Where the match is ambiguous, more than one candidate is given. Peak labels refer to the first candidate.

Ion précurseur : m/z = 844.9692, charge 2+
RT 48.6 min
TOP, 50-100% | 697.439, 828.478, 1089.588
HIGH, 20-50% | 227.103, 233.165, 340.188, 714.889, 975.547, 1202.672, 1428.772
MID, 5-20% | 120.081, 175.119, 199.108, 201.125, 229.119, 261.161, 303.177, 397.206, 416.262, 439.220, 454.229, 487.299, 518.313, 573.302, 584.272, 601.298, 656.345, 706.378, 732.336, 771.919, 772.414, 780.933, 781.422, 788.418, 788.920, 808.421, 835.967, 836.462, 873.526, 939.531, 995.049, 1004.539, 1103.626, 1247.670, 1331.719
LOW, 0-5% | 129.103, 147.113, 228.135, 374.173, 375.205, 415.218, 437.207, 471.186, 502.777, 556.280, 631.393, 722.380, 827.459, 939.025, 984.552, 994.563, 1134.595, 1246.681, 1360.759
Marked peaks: 175.119 is y1 | 303.177 is y2 | 416.262 is y3 | 487.299 is y4 | 697.439 is y6 | 828.478 is y7 | 975.547 is y8 | 1089.588 is y9 | 1202.672 is y10 | 1331.719 is y11 | 1428.772 is y12 | 714.889 is y12++ | 788.418 is y13++ | 261.161 is b2 | 706.378 is y12-NH3++ | 233.165 is a2 | 835.967 is precursor-H2O++ | 199.108 is internal PE-CO | 227.103 is internal PE | 228.135 is internal LN | 340.188 is internal PEL | 374.173 is internal FPE | 375.205 is internal LNF | 454.229 is internal PELN | 601.298 is internal PELNF | 732.336 is internal PELNFM | 120.081 is F immonium | 788.920 is y13++ 13C | 836.462 is precursor-H2O++ 13C
Call: IFPELNFMPIAIQR
Certainty: 99%
Modified residues: none
Elemental formula: C80H125N19O19S
Theoretical neutral mass: 1687.9120 Da
Bond coverage: 12 of 13
Protein: Trk system potassium uptake protein TrkA (Celly_0645, F0RB78)
Location: 175-188
Stretches of unproven order: P9-I10

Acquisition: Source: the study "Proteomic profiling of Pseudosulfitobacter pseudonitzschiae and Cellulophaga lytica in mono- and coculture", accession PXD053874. The study covers Cellulophaga lytica and Pseudosulfitobacter pseudonitzschiae. Sample conditions: material: cells from agar colonies; medium: RMAR agar (1.2% agar). Proteolytic enzyme: trypsin. Spectra were recorded on Orbitrap Exploris 480 using HCD fragmentation.